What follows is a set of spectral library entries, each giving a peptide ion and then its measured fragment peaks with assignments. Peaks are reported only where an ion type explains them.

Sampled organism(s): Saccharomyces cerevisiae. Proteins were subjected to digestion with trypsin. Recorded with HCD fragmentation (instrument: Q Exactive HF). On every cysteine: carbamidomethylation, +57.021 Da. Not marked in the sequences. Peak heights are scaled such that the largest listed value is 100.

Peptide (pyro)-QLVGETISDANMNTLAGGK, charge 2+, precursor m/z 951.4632
147.11, 31 "y1"
186.12, 17 "y2-H2O"
261.16, 81 "y3"
296.19, 23 "a3"
324.19, 65 "b3"
332.19, 100 "y4"
381.21, 48 "b4"
445.27, 35 "y5"
546.32, 32 "y6"
593.29, 42 "b6-H2O"
660.36, 34 "y7"
791.41, 20 "y8"
905.45, 19 "y9"
976.48, 25 "y10"
1178.54, 62 "y12"
Chance of being right: 99%

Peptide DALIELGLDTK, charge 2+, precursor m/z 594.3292
84.04, 5 "Imm-E-H2O"
84.08, 6 "Imm-K-NH3"
86.10, 100 "Imm-L/I"
102.06, 4 "Imm-E"
129.10, 9 "y1-H2O"
130.09, 4 "y1-NH3"
143.12, 4 "internal LG-CO"
147.11, 9 "y1"
159.08, 18 "a2"
171.11, 6 "internal LG"
187.07, 30 "b2"
199.18, 9 "internal LI-CO"
215.14, 26 "internal IE-CO"
217.08, 3 "internal DT"
225.12, 7 "internal IE-H2O"
227.17, 3 "internal LI"
230.15, 4 "y2-H2O"
243.13, 9 "internal IE"
248.16, 22 "y2"
272.16, 5 "a3"
282.15, 3 "b3-H2O"
286.14, 5 "internal GLD"
300.16, 21 "b3"
345.18, 3 "y3-H2O"
363.19, 11 "y3"
399.22, 4 "internal LGLD"
413.24, 3 "b4"
476.27, 4 "y4"
533.29, 10 "y5"
646.38, 9 "y6"
757.41, 4 "y7-H2O"
775.42, 9 "y7"
888.50, 5 "y8"
Chance of being right: 99%